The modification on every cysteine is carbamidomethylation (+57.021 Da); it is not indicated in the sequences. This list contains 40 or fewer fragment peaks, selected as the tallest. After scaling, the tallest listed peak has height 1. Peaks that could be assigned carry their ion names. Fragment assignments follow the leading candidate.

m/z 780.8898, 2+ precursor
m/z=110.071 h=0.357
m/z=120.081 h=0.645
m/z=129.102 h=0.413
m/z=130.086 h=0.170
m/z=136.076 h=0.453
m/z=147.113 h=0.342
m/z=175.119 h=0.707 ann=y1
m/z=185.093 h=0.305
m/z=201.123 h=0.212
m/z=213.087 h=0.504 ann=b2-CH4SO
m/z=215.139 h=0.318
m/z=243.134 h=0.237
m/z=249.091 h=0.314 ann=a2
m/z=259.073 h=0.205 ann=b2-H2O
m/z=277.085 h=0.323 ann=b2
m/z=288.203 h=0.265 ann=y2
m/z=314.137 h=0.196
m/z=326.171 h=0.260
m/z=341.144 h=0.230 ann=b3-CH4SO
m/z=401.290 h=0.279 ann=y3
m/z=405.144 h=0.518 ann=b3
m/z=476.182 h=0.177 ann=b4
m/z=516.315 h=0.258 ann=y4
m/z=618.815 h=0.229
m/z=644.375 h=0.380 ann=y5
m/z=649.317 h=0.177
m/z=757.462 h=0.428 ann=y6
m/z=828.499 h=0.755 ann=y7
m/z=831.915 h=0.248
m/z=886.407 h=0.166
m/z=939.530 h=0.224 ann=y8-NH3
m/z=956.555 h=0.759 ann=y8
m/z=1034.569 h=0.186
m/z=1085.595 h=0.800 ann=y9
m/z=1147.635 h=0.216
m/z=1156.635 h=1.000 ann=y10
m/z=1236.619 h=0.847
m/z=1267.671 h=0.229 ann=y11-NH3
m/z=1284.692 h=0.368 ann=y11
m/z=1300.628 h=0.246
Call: M[Oxidation]Q[Deamidated]QAEQALQDILR, probability 0.99
Modified residues: oxidation on M1 and deamidation on Q2; Theoretical neutral mass: 1559.7614 Da; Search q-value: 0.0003; Protein: Laminin subunit gamma-2 (LAMC2, Q13753); Observed mass: 1559.765 Da

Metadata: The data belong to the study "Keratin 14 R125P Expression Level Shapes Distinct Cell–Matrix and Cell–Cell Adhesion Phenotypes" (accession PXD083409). This one is from Homo sapiens. Sample details: material: integrin adhesion complexes from keratinocytes; time: 72 h culture; extract: DTBP-crosslinked integrin adhesion complex isolation, in-gel trypsin digestion. Proteins were proteolysed with trypsin. The peptides were measured on Q Exactive HF.